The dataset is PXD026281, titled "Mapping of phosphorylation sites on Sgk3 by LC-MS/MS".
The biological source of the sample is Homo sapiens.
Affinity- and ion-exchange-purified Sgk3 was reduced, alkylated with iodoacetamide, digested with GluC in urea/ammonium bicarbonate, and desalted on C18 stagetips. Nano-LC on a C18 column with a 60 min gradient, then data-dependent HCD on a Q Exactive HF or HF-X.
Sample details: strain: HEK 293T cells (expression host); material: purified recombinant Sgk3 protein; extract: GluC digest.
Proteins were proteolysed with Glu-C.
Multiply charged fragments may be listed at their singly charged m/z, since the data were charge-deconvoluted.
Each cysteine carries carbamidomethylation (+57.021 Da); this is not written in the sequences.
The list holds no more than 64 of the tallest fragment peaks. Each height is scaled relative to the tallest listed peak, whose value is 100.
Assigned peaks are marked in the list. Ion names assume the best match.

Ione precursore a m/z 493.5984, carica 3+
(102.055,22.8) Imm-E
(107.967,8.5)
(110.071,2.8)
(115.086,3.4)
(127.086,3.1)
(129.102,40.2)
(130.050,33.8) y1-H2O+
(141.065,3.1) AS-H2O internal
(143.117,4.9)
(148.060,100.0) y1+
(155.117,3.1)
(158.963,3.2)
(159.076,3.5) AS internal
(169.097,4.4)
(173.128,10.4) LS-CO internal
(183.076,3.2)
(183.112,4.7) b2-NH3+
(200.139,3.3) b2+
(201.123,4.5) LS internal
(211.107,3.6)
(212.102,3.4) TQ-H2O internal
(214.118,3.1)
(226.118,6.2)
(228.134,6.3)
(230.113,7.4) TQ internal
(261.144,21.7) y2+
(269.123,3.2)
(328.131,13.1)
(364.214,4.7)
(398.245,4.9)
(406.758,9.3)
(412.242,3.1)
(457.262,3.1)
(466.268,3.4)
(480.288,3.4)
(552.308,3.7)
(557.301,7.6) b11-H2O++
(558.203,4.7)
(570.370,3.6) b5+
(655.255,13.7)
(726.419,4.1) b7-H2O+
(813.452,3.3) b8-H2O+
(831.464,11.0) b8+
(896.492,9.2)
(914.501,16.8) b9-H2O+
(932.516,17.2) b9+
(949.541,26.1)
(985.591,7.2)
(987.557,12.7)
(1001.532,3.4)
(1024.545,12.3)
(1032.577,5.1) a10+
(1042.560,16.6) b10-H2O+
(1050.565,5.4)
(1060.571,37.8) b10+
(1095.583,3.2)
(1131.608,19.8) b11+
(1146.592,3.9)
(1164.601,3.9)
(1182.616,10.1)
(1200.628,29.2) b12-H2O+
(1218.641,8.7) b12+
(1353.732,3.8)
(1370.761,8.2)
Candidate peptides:
  AKRTLSSSTQASIE: 0.50
  AKRTLSSSTQASLE: 0.50
Leucine and isoleucine cannot be told apart here.
Measured neutral mass: 1477.773 Da